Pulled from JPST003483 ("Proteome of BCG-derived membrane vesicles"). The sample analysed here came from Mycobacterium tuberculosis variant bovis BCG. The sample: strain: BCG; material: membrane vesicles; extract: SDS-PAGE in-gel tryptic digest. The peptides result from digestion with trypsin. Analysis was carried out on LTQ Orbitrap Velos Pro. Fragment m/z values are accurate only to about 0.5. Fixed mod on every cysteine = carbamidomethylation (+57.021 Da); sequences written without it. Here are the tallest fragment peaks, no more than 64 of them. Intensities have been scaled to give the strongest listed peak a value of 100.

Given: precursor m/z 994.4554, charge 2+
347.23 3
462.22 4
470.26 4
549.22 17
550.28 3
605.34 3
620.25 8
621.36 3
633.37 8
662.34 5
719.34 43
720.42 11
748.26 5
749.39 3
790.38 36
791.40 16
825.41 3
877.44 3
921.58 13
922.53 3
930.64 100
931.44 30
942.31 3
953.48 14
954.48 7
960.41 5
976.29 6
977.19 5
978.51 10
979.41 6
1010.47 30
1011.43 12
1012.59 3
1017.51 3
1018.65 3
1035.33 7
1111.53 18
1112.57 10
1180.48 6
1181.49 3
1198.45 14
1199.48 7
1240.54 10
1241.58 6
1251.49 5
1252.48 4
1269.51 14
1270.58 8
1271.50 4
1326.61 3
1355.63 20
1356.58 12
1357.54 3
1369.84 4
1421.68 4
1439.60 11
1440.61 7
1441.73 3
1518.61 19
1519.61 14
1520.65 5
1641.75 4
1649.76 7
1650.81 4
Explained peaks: y3+ = 347.23, y4+ = 462.22, b5+ = 470.26, y5+ = 549.22, y5+ iso1 = 550.28, a6+ = 605.34, b6+ = 633.37, y6+ = 662.34, y7+ = 719.34, y7+ iso1 = 720.42, b7+ = 748.26, b7+ iso1 = 749.39, y8+ = 790.38, y8+ iso1 = 791.40, y15++ = 825.41, b8+ = 877.44, y17-H2O++ = 921.58, y17++ = 930.64, y9+ = 953.48, y9+ iso1 = 954.48, b9-H2O+ = 960.41, b9+ = 978.51, b9+ iso1 = 979.41, y10+ = 1010.47, y10+ iso1 = 1011.43, b10-H2O+ = 1017.51, b10+ = 1035.33, y11+ = 1111.53, y11+ iso1 = 1112.57, b11-H2O+ = 1180.48, b11+ = 1198.45, b11+ iso1 = 1199.48, y12+ = 1240.54, b12-H2O+ = 1251.49, b12-H2O+ iso1 = 1252.48, b12+ = 1269.51, b12+ iso1 = 1270.58, b13+ = 1326.61, y13+ = 1355.63, y13+ iso1 = 1356.58, b14-H2O+ = 1421.68, b14+ = 1439.60, b14+ iso1 = 1440.61, y14+ = 1518.61, y14+ iso1 = 1519.61, b16+ = 1641.75, y15+ = 1649.76, y15+ iso1 = 1650.81
Match: GAPLMYDETGYAGLSDTAR (confidence 0.99)
Theoretical neutral mass: 1986.8993 Da; Intensity explained: 86%; Bonds covered: 14 of 18; Source protein: Glutamine synthetase (glnA1, P9WN39); Species: Mycobacterium tuberculosis; Measured neutral mass: 1986.896 Da; Specificity: one end was not made by the enzyme; Order taken from the database: G1-A2, P3-L4, T17-R19